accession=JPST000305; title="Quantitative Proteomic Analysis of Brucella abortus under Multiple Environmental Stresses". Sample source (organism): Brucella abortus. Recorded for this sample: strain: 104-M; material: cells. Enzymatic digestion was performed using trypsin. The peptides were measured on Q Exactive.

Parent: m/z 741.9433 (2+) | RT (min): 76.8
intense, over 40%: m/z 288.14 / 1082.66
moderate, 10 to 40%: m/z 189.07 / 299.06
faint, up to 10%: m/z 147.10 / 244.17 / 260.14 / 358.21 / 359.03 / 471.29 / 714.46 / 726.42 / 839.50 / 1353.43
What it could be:
- MGVIPSIAPFLLPK (confidence 90%)
Modifications: none
Precursor mass error: +2.7 ppm
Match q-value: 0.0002
Protein's organism: Brucella abortus
Precursor neutral mass: 1481.872 Da
Order not shown by the fragments: M1-G2, P5-A8, P9-L12, P13-K14
Matched peaks: b3+ = 288.14, y10+ = 1082.66, b2+ = 189.07, y2+ = 244.17, y6+ = 714.46, a3+ = 260.14, internal PFL = 358.21